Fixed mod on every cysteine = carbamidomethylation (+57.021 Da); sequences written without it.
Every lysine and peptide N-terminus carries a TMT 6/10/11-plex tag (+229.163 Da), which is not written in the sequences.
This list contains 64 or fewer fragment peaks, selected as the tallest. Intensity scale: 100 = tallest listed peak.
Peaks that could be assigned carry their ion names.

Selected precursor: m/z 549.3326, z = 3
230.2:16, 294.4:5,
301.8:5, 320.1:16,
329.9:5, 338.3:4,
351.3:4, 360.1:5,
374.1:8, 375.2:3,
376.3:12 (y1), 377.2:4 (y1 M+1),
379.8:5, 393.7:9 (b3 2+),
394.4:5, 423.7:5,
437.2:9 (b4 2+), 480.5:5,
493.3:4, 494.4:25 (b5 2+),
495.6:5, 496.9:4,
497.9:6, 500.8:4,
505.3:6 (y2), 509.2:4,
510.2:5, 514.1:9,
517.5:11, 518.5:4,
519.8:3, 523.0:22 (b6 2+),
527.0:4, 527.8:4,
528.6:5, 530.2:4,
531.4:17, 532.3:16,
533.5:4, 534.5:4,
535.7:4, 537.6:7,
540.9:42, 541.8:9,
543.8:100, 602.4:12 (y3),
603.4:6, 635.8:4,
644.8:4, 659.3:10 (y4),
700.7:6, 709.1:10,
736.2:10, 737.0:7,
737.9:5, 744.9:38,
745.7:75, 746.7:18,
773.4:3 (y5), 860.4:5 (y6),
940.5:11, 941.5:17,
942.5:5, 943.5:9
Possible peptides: {"KAQSNGPEK": "very high, 99%"}
Modified residues: only the fixed ones | Elemental formula: C63[13C]12H127N16[15N]3O21 | Precursor error: -0.5 ppm | Intensity explained: 16% | Species: Homo sapiens | Neutral mass: 1644.976 Da | Stretches of unproven order: K1-Q3

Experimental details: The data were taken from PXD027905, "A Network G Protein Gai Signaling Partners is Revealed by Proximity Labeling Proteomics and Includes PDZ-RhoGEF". Biological source: Homo sapiens. The proteins had been digested by trypsin. Instrument = Orbitrap Fusion; fragmentation = CID. Low-resolution MS/MS; allow 0.5 m/z on fragment masses.